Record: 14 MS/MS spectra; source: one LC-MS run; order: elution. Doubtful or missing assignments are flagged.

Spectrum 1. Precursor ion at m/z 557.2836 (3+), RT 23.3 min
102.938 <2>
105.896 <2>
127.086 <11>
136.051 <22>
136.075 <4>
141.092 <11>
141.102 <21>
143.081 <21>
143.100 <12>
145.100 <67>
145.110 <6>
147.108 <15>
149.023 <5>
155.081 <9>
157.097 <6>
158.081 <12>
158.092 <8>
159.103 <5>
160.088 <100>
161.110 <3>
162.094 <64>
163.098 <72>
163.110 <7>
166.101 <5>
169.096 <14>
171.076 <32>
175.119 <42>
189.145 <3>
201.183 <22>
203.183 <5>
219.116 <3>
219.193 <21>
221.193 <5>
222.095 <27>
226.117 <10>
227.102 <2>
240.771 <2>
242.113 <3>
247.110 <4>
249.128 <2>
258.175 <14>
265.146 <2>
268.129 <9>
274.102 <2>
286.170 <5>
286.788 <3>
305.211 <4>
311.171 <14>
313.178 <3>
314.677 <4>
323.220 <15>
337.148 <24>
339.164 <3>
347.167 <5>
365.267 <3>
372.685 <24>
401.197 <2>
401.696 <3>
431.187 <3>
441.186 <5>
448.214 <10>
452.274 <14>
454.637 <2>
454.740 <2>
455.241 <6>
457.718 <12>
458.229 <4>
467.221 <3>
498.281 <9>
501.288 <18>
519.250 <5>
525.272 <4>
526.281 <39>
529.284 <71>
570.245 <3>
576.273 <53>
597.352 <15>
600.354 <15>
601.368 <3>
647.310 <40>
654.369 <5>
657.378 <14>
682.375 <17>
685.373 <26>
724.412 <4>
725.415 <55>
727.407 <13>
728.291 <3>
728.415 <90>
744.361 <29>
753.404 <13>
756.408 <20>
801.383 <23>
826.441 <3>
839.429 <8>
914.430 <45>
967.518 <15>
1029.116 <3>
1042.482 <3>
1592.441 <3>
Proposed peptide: not identified

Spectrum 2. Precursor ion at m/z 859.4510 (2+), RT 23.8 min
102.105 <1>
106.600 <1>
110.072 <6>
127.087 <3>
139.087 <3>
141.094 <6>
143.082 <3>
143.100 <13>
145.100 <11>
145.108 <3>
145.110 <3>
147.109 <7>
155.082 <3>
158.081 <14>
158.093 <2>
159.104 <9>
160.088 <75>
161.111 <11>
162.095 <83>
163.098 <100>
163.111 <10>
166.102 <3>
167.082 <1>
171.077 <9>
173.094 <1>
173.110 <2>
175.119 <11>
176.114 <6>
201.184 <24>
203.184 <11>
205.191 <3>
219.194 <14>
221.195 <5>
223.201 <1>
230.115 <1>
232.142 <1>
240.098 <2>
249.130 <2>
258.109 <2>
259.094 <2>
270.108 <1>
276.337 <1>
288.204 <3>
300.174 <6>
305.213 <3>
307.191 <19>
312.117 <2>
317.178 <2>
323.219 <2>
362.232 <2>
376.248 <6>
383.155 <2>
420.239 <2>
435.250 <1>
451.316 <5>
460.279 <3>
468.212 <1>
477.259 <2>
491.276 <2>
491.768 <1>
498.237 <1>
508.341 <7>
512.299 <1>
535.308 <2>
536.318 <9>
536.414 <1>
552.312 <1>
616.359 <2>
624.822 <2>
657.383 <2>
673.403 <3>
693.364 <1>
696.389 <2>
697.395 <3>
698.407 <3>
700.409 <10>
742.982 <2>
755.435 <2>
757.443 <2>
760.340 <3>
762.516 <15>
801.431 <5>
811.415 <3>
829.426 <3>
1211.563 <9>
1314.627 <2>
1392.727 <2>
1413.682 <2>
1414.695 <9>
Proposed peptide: unassigned

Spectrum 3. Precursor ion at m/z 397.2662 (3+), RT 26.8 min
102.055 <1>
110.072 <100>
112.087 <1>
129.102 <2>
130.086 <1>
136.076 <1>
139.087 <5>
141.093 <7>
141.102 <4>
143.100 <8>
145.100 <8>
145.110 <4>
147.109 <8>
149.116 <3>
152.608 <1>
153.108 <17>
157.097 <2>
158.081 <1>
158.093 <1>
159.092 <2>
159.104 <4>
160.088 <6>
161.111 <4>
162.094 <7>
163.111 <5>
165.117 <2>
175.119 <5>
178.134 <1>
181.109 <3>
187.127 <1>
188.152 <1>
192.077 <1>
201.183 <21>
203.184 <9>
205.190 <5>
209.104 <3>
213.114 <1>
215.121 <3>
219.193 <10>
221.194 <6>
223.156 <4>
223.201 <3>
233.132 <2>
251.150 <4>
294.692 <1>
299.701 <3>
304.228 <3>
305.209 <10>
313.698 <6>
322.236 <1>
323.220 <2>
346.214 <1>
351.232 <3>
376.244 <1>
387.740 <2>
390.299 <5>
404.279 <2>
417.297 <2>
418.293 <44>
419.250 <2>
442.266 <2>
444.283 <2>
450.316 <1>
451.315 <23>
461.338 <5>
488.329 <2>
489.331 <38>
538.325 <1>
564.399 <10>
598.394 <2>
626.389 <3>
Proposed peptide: not identified

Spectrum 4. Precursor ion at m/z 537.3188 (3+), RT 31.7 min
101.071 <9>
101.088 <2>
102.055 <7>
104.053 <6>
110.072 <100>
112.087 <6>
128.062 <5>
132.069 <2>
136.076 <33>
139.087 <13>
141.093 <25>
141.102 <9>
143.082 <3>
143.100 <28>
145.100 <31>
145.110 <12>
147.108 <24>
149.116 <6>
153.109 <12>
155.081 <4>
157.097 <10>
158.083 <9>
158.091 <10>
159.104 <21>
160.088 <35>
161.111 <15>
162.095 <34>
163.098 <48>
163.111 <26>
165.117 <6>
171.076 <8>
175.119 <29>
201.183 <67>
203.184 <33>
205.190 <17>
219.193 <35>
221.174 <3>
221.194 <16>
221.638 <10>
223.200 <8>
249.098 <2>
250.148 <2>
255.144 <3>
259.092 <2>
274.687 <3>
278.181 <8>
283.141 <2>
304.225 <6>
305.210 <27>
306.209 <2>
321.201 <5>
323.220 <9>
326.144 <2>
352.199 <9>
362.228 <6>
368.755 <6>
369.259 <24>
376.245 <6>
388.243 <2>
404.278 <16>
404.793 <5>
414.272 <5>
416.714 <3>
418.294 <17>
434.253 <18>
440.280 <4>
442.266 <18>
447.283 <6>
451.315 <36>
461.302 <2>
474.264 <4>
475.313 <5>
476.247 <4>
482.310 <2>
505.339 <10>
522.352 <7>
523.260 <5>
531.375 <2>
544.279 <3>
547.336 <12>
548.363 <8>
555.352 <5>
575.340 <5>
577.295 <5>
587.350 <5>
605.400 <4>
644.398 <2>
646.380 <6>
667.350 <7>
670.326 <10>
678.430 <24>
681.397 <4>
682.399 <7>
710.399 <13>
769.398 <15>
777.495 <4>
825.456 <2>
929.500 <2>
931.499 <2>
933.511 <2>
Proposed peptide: [+304.2054]-ELYIQHAK[+304.2054]
Conf.: doubtful, 30%
Peak assignments: imm(Q) at 101.071, imm(E) at 102.055, imm(H) at 110.072, imm(Y) at 136.076, whole tag at 305.210, b1 at 434.253, y5-NH3 2+ at 442.266, y1 at 451.315, y2 at 522.352, b2 at 547.336, a3 at 682.399, b3 at 710.399

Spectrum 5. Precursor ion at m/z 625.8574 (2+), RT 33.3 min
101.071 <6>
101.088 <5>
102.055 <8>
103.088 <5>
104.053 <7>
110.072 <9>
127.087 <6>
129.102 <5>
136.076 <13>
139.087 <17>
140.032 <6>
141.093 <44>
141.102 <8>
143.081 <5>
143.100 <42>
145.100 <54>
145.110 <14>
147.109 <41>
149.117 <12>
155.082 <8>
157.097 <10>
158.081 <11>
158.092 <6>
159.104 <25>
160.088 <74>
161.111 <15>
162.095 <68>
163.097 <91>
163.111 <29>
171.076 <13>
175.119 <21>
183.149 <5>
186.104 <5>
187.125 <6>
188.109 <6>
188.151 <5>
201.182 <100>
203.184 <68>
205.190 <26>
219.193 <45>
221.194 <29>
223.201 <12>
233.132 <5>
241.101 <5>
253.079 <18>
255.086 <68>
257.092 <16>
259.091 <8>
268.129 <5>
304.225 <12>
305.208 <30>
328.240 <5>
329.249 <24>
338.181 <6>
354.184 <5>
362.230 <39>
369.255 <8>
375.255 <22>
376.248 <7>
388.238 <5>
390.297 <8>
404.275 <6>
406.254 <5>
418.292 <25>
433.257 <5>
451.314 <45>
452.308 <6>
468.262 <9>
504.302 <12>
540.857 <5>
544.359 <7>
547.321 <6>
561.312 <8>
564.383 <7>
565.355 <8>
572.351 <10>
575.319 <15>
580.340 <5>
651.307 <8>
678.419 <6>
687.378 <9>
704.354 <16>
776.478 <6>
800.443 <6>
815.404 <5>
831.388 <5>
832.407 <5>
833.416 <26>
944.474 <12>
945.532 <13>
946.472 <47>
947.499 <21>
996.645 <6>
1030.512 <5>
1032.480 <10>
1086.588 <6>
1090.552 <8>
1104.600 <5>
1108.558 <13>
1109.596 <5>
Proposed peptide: no peptide assigned

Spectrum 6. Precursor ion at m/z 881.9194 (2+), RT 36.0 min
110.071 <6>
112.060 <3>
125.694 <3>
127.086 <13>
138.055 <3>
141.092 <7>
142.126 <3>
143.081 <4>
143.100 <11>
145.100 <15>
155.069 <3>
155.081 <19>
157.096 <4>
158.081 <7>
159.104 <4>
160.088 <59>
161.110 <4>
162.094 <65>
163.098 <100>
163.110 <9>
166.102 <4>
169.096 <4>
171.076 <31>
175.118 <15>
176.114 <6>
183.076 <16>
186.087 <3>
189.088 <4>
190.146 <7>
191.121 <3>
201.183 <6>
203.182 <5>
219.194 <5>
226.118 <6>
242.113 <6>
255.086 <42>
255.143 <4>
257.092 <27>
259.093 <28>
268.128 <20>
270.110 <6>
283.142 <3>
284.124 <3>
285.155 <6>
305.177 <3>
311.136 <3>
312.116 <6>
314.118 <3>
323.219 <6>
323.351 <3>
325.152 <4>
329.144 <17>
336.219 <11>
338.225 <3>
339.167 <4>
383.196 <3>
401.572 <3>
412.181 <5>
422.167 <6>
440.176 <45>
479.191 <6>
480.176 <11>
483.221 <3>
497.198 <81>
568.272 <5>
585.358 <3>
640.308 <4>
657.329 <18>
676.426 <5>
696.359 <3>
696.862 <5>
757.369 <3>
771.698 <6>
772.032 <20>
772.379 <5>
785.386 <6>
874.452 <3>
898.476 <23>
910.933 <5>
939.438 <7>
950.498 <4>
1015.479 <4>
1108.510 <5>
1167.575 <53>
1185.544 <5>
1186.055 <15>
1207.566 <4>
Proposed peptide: unknown

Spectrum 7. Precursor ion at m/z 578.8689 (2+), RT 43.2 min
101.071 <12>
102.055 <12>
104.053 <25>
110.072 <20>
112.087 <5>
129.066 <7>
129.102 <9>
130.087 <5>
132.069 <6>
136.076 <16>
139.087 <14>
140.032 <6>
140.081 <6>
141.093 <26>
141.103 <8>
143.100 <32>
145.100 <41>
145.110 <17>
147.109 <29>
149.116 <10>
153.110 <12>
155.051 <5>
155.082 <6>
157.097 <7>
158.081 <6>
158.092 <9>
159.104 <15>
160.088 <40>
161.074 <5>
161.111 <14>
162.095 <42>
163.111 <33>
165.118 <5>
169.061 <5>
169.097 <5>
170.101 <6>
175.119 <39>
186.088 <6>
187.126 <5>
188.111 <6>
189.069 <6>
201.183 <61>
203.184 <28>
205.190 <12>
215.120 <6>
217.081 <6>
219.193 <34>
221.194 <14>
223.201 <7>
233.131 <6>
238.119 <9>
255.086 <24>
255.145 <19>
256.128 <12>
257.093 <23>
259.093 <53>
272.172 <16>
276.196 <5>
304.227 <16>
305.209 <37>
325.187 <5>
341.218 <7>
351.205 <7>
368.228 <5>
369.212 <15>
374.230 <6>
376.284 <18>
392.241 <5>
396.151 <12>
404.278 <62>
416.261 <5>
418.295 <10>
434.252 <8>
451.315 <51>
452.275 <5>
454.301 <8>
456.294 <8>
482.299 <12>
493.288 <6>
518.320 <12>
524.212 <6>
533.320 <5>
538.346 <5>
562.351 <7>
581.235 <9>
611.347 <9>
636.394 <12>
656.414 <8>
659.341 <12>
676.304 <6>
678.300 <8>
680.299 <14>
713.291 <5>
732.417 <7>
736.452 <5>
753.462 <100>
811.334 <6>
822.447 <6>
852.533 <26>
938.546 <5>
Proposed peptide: [+304.2054]-VPGTLLPR
Conf.: tentative, 45%
Peak assignments: imm(R-NH3) at 112.087, y1-NH3 at 158.092, y1 at 175.119, y2-NH3 at 255.145, y2 at 272.172, y3-NH3 at 368.228, a1 at 376.284, b1 at 404.278, y6 at 656.414, y7 at 753.462

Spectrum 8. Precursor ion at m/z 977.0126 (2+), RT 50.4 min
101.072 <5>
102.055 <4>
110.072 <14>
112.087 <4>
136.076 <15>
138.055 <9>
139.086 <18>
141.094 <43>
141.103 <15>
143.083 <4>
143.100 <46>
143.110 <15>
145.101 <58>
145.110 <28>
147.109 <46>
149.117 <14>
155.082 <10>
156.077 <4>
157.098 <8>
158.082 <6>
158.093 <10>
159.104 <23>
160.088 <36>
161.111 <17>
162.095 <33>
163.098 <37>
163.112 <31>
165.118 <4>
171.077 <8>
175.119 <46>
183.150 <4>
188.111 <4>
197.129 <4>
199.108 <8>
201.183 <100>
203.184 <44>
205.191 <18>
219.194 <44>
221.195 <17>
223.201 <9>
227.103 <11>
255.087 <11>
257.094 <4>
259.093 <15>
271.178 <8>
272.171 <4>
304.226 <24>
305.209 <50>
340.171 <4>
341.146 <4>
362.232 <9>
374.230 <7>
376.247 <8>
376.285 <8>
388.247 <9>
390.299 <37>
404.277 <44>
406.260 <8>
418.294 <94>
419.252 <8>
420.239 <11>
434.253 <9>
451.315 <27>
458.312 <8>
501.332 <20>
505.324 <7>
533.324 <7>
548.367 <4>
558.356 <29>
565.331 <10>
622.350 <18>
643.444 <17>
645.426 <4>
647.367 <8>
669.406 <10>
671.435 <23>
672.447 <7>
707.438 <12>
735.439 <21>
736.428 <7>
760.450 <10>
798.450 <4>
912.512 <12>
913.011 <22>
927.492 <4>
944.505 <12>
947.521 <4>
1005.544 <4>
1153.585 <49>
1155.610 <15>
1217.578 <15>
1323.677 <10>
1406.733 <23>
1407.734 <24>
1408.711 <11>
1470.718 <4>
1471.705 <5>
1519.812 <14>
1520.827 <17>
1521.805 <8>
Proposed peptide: not identified

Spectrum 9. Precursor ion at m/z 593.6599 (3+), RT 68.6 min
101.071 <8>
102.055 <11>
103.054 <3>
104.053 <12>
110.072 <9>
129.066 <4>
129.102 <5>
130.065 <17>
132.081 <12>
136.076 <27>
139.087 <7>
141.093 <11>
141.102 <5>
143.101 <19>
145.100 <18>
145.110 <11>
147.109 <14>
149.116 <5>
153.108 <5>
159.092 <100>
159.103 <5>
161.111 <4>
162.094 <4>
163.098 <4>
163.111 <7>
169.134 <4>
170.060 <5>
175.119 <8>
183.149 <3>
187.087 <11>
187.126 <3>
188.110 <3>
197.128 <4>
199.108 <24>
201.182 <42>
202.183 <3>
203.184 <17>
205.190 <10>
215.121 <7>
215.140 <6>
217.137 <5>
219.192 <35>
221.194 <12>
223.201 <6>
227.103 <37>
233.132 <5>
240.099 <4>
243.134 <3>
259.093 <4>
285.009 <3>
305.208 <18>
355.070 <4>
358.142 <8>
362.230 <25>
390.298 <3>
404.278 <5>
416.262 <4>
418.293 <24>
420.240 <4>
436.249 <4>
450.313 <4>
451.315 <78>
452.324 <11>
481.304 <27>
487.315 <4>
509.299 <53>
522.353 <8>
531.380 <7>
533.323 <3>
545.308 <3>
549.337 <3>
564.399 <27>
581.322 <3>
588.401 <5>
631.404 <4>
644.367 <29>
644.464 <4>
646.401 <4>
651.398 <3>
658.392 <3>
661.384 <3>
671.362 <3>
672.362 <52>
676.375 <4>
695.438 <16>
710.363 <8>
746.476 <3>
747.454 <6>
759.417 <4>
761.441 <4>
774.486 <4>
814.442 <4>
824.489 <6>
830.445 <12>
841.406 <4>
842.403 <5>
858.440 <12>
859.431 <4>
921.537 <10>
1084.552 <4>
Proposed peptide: unidentified

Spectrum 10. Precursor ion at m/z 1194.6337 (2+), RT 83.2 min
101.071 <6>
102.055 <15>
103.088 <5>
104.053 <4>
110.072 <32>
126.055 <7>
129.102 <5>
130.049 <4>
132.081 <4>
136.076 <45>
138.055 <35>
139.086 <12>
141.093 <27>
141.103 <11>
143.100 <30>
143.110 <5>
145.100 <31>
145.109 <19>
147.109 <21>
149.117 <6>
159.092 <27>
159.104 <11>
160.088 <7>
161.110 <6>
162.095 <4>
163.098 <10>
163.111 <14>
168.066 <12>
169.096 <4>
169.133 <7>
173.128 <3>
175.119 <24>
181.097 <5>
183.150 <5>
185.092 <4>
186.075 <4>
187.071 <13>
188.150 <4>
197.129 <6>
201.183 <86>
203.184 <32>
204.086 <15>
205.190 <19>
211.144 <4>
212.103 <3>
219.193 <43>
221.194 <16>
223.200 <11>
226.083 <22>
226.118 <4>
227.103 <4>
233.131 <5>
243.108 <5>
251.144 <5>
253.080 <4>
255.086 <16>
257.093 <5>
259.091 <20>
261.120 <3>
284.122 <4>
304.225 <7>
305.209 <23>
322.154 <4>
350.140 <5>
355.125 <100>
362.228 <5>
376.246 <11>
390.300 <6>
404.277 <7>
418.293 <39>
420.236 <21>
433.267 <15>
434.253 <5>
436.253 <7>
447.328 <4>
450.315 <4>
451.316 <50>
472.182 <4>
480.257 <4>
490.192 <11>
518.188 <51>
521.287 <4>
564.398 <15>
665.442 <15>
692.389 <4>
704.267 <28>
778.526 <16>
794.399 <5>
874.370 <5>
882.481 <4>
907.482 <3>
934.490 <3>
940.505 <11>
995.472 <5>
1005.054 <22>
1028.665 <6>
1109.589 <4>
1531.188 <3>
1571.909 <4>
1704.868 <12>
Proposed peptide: no confident match

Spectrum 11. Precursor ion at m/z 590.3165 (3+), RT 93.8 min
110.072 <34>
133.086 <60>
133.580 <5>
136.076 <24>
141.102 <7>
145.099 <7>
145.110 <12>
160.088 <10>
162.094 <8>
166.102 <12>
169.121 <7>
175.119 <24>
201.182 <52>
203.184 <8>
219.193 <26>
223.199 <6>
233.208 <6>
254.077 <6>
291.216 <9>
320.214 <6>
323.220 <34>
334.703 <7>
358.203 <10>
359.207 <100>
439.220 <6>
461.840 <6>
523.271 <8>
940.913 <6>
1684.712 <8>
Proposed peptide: not identified

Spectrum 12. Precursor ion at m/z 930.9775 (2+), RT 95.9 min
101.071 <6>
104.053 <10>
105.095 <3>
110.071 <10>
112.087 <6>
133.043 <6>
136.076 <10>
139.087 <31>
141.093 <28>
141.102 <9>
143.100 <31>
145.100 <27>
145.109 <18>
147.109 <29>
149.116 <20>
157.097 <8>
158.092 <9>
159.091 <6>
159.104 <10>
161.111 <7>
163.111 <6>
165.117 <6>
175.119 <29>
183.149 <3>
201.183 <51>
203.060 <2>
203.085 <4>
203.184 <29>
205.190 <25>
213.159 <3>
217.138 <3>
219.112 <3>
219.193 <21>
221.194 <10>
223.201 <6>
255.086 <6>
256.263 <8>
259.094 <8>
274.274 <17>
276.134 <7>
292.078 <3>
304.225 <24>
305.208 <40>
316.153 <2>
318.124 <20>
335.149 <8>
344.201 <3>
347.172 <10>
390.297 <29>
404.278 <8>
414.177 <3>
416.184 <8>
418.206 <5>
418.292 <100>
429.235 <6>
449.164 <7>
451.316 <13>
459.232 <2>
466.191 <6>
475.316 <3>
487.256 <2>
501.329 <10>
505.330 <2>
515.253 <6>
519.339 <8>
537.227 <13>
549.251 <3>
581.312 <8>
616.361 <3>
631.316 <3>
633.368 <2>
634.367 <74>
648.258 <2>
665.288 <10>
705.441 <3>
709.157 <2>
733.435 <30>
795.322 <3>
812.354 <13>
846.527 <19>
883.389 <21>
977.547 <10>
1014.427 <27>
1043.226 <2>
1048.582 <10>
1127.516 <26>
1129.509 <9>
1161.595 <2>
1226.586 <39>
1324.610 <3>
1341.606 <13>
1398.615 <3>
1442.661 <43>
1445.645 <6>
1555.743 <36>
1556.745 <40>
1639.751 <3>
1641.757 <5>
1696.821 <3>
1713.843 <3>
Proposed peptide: unknown
Several fragments fit a peptide of similar m/z: [+304.2054]-ITDVIMAFQAMC[+57.0215]R [z=2] - y1 at 175.119, y2 at 335.149, y3 at 466.191, y4 at 537.227, b3 at 634.367, y5 at 665.288, b4 at 733.435, y6 at 812.354, b5 at 846.527, y7 at 883.389, y8 at 1014.427, y9 at 1127.516, y10 at 1226.586, y11 at 1341.606, y12 at 1442.661

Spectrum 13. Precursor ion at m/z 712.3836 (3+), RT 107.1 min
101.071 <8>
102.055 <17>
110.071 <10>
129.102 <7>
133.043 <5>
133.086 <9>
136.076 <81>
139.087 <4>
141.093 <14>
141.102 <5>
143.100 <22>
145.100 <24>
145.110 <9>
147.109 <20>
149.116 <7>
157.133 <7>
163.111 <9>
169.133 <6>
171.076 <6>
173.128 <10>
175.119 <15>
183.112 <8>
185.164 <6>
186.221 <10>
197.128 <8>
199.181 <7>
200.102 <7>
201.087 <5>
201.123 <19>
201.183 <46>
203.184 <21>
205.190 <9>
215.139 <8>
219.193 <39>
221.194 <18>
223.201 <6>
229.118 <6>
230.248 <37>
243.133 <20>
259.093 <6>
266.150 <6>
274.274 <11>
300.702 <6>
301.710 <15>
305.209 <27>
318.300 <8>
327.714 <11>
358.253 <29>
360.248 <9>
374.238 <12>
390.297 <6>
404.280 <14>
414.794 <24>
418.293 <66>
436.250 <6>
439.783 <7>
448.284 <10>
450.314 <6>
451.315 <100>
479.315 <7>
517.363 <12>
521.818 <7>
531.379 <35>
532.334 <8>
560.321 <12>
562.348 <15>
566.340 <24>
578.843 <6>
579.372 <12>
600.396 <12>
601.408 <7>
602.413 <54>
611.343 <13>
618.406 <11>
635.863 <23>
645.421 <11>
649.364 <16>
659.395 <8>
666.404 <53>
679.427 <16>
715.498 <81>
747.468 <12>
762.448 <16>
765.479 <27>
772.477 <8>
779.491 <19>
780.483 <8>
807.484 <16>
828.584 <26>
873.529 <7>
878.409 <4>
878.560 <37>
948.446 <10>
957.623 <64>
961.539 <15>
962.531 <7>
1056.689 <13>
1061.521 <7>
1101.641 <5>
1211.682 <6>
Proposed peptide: unidentified

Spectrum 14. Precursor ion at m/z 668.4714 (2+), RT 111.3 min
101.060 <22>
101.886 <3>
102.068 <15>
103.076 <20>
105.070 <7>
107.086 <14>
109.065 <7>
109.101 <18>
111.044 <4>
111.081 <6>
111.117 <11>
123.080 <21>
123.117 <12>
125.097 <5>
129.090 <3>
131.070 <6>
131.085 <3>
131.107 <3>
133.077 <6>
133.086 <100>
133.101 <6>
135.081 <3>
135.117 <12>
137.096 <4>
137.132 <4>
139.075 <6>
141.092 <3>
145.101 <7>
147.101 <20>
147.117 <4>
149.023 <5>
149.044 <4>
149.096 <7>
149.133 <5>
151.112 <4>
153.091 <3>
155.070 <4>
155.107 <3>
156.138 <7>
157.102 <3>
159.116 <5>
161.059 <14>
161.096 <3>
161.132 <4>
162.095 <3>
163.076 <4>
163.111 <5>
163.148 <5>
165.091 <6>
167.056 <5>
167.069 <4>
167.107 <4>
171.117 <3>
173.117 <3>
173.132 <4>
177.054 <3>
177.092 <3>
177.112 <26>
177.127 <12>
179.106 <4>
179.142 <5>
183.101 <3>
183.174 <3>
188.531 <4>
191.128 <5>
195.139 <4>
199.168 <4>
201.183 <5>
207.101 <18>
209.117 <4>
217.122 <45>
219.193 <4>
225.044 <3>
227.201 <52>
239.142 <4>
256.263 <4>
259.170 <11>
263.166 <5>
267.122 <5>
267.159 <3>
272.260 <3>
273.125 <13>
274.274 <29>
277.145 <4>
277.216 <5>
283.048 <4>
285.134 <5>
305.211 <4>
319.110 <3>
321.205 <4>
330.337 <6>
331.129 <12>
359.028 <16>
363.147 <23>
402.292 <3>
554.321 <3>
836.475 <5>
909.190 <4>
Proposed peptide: not identified

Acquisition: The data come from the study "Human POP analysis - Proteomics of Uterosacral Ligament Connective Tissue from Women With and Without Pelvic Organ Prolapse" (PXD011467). Organism: Homo sapiens. Experimental condition: material: uterosacral ligament connective tissue. Enzyme used for proteolysis: trypsin. The mass spectrometer was Q Exactive.